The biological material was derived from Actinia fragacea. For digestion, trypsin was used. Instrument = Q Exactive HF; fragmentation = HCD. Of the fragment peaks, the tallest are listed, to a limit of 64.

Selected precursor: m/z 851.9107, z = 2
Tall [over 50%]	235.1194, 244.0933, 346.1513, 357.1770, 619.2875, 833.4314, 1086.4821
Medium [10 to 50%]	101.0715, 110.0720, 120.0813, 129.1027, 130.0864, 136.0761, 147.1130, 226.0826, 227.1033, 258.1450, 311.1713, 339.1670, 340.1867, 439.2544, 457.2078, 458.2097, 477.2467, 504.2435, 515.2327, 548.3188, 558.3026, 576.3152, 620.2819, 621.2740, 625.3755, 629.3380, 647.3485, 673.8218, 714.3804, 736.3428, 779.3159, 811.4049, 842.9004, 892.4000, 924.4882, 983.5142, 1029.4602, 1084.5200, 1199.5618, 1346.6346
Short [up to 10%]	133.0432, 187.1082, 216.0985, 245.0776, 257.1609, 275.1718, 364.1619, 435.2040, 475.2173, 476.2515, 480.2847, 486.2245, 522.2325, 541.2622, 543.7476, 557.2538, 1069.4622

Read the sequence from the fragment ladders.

The precursor's neutral mass is 1701.807 Da, given m/z 851.9107 and charge 2+.

Reading the y ions from the C-terminus, with water plus a proton (19.018) as the start:
y1 147.1130: +128.0952 = K
y2 275.1718: +128.0588 = Q
y3 435.2040: +160.0322 = C(+57.02)
y4 522.2325: +87.0285 = S
y5 619.2875: +97.0550 = P
y6 779.3159: +160.0284 = C(+57.02)
y7 892.4000: +113.0841 = L/I
y8 1029.4602: +137.0602 = H
y9 1086.4821: +57.0219 = G
y10 1199.5618: +113.0797 = L/I
y11 1346.6346: +147.0728 = F
Last y ion to MH+: 356.18 = a gap that this step does not resolve

b series, N-terminal residue first, counted from a proton (1.007):
b2 244.0933: +243.0860 = perhaps D + Q, or E + N, or G + W (order unknown)
b3 357.1770: +113.0837 = L/I
b4 504.2435: +147.0665 = F
b(n) 811.4049: +307.1614 = a gap that this step does not resolve
b(n) 924.4882: +113.0833 = L/I
b(n) 1084.5200: +160.0318 = C(+57.02)

So far the sequence reads (243.0860 Da)LFLGHLC(+57.02)PSC(+57.02)QK, with masses in place of the unread parts. L = Leu or Ile.

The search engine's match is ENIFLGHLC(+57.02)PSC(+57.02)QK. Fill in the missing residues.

243.0860: EN, 243.086 by calculation
Peptide mass: 1701.797 Da (calculated).

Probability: 99%
Fragment annotation: {"imm(Q)": 101.07, "imm(H)": 110.07, "imm(F)": 120.08, "y_1-H2O": 129.10, "y_1-NH3": 130.09, "imm(C(cam))": 133.04, "y_1": 147.11, "a_2": 216.10, "b_2-H2O": 226.08, "b_2": 244.09, "y_2-H2O": 257.16, "y_2-NH3": 258.15, "y_2": 275.17, "b_3-H2O": 339.17, "b_3": 357.18, "y_3": 435.20, "LC(+57.02)PS internal": 458.21, "a_4": 476.25, "b_4": 504.24, "y_8²⁺": 515.23, "y_4": 522.23, "y_9²⁺": 543.75, "y_5": 619.29, "y_11²⁺": 673.82, "y_6": 779.32, "b_7": 811.40, "prec-H2O²⁺": 842.90, "y_7": 892.40, "b_8": 924.49, "y_8": 1029.46, "y_9-NH3": 1069.46, "b_9": 1084.52, "y_9": 1086.48, "y_10": 1199.56, "y_11": 1346.63}